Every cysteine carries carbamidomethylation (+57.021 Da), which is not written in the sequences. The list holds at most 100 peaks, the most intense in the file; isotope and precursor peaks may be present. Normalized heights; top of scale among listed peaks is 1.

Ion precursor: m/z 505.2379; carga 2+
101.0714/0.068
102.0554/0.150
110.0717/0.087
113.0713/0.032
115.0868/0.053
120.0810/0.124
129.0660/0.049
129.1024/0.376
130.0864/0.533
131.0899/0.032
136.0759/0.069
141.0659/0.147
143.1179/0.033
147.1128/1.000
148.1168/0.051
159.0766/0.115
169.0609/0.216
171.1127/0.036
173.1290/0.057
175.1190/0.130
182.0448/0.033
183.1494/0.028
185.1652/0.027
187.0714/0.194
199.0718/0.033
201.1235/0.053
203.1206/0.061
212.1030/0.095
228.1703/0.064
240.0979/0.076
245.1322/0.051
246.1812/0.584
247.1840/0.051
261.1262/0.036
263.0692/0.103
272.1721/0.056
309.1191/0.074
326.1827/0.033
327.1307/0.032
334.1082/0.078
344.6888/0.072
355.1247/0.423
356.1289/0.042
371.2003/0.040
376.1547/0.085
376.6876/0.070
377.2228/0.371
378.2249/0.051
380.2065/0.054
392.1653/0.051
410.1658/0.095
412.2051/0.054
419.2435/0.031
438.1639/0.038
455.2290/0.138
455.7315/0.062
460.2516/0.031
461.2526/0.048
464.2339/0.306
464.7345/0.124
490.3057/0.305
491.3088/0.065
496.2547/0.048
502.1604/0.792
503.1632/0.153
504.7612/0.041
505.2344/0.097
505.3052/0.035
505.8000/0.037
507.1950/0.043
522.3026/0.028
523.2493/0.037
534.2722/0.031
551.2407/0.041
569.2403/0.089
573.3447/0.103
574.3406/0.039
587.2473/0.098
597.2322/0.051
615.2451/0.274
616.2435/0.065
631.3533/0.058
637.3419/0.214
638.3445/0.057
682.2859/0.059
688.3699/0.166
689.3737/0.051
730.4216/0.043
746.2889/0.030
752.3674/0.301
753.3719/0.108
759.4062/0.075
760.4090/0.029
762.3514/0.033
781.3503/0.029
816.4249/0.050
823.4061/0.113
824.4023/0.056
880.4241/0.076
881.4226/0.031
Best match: EGADM[+15.9949]LMVK
ID confidence: high
Competing matches: none
Modified residues: oxidation on M5
Molecular formula: C41H72N10O15S2
Calculated mass: 1008.4620 Da
Matched intensity: 74%
Bonds covered: 8 of 8
Fragment annotation:
- y1, 147.1128
- b5-18, 502.1604
- y2, 246.1812
- y1-17, 130.0864
- b4-18, 355.1247
- y1-18, 129.1024
- y3, 377.2228
- y4, 490.3057
- y6, 752.3674
- b6-18, 615.2451
- b2-18, 169.0609
- y5, 637.3419
- b2, 187.0714
- y6-64, 688.3699
- b5-18 13C, 503.1632
- a1, 102.0554
- a2, 159.0766
- y7, 823.4061
- y6 13C, 753.3719
- DM[+15.9949] internal, 263.0692
- y5-64, 573.3447
- precursor^2, 505.2344
- DM[+15.9949]L internal, 376.1547
- ADM[+15.9949] internal, 334.1082
- y8, 880.4241
- b3-18, 240.0979
- y7-64, 759.4062
- y6-64^2, 344.6888
- y6^2, 376.6876
- GA-28 internal, 101.0714
- b6-18 13C, 616.2435
- y4 13C, 491.3088
- y2-18, 228.1703
- y5 13C, 638.3445
- y7 13C, 824.4023
- y7-64^2, 380.2065
- y7^2, 412.2051
- M[+15.9949]LM internal, 392.1653
- y6-64 13C, 689.3737
- LM internal, 245.1322
- y1 13C, 148.1168
- y2 13C, 247.1840
- y3 13C, 378.2249
- y8-64, 816.4249
- GA internal, 129.0660
- DM[+15.9949]LM internal, 507.1950
- b4-18 13C, 356.1289
- M[+15.9949]L internal, 261.1262
- y1-17 13C, 131.0899
- y8 13C, 881.4226
- b7-18, 746.2889
- y7-64 13C, 760.4090

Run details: organism=Homo sapiens. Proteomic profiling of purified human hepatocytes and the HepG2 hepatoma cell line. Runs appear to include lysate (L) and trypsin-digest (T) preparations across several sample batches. Experimental condition: method: Q Exactive, LC-MS/MS. Digestion of the proteins employed trypsin. Ion dissociation was performed by HCD.